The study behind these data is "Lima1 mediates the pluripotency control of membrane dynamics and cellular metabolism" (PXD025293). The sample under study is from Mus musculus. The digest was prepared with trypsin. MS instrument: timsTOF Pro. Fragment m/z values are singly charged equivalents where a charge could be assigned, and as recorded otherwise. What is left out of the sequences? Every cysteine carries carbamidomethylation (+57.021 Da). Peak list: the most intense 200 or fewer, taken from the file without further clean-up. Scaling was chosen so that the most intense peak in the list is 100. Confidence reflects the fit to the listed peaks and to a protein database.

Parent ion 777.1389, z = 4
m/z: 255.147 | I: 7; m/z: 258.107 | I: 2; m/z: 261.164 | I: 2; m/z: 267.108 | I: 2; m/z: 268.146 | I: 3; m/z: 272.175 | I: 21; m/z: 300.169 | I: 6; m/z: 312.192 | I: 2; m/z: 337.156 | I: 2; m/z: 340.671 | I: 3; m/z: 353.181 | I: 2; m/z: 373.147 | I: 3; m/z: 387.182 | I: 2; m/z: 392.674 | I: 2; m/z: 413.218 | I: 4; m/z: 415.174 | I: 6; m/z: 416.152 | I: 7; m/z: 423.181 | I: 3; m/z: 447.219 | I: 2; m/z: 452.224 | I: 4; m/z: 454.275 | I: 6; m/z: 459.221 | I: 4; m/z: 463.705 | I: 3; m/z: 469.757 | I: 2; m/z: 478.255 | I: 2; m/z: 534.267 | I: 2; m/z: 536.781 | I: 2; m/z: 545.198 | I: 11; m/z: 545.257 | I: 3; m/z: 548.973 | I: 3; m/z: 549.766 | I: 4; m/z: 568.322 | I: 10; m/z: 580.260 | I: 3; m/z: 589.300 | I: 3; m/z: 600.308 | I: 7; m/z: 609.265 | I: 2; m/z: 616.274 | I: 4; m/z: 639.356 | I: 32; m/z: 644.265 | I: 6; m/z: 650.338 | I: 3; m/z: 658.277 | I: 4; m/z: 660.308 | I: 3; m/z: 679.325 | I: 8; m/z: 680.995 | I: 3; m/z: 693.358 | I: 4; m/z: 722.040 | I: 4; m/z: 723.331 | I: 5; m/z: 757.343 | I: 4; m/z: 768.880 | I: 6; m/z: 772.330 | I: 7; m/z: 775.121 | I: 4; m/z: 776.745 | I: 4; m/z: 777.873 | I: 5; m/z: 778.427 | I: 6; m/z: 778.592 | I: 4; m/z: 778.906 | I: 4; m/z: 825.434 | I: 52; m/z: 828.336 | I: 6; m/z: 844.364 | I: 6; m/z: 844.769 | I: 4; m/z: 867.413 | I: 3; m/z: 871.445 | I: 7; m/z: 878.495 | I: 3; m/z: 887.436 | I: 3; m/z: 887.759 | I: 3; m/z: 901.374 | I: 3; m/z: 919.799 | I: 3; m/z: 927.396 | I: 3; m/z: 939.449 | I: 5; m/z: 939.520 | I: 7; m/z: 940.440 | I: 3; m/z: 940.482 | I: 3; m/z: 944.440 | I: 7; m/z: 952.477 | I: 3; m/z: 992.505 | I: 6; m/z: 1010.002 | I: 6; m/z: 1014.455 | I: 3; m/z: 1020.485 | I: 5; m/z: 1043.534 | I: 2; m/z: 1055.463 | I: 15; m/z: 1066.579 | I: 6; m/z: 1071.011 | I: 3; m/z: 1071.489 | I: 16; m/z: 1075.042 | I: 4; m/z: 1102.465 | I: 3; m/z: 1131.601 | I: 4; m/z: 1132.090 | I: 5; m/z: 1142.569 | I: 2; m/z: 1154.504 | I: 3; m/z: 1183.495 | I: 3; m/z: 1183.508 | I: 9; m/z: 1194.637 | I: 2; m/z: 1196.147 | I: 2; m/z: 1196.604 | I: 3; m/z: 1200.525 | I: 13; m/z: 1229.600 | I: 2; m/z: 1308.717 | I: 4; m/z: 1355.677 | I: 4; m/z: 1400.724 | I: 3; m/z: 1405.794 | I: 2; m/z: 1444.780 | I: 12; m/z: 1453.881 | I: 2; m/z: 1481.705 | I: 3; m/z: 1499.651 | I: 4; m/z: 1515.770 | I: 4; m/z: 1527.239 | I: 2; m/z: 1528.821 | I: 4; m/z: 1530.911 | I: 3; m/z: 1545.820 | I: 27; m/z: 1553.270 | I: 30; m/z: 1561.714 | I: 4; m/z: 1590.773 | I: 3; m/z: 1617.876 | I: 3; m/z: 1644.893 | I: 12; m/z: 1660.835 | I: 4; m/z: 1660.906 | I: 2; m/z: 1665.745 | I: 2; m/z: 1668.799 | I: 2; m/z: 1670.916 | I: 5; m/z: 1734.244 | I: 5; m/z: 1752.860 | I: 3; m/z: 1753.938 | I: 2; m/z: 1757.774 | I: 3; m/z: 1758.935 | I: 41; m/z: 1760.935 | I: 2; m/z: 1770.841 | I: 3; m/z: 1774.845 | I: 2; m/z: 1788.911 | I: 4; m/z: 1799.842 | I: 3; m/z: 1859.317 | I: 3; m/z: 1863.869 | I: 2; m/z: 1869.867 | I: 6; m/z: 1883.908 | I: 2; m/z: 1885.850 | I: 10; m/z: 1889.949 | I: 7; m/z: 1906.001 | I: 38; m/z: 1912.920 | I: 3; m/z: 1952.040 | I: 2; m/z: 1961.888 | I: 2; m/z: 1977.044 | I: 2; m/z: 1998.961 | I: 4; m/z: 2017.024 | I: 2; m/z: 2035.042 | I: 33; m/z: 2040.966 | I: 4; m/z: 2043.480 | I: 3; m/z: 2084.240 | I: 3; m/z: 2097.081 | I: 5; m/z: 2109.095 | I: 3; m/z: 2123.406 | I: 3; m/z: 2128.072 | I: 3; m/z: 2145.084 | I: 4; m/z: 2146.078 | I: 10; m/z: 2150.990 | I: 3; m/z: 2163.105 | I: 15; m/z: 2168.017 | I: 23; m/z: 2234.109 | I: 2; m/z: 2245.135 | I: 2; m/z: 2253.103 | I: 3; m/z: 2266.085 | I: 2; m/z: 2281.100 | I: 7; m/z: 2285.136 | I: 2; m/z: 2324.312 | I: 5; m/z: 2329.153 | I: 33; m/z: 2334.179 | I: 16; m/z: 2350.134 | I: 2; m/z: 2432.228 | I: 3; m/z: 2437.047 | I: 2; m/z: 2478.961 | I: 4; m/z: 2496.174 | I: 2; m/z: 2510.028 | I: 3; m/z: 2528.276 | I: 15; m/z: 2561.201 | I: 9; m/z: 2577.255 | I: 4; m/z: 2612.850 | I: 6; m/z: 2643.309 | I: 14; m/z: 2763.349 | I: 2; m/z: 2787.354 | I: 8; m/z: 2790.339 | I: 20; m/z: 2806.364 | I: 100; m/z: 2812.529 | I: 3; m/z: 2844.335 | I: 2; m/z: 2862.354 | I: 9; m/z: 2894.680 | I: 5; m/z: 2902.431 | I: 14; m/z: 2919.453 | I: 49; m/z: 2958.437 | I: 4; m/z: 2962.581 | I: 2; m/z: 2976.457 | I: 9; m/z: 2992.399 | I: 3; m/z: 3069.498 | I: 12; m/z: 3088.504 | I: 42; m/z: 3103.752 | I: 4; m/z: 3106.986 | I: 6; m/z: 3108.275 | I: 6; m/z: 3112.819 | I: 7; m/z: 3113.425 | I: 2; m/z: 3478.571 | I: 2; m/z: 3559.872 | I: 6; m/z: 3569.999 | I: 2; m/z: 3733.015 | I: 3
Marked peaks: 454.275 y(4) | 568.322 y(5) | 639.356 y(6) | 825.434 y(7) | 413.218 y(7)++ | 469.757 y(8)++ | 1066.579 y(9) | 1194.637 y(10) | 1444.780 y(12) | 1545.820 y(13) | 1644.893 y(14) | 548.973 y(14)+++ | 1758.935 y(15) | 1906.001 y(16) | 2035.042 y(17) | 2163.105 y(18) | 1131.601 y(19)++ | 2528.276 y(21) | 2643.309 y(22) | 2806.364 y(23) | 2919.453 y(24) | 300.169 b(2) | 844.364 b(6) | 1071.489 b(8) | 1200.525 b(9) | 1020.485 b(16)++ | 2168.017 b(17) | 2281.100 b(18) | 2017.024 y(17)-H2O | 2145.084 y(18)-H2O | 2146.078 y(18)-NH3 | 2245.135 y(19)-NH3 | 2902.431 y(24)-NH3 | 1183.508 b(9)-NH3 | 2150.990 b(17)-NH3 | 272.175 a(2) | 2253.103 a(18) | 1553.270 prec++ | 258.107 QE internal | 267.108 HE internal | 452.224 NVTH internal | 545.198 YDHE internal
Plausible peptides:
* WIYDHEVQEFNVTHLQQLWANHAVK: 99%
Modifications: none
Elemental formula: C144H205N39O39
Calculated mass: 3104.5257 Da
Share of listed intensity explained: 49%
Bond coverage: 19 of 24
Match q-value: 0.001
Organism: Mus musculus
Neutral mass: 3104.526 Da
Order taken from the database: H5-E6, H14-L15, H22-K25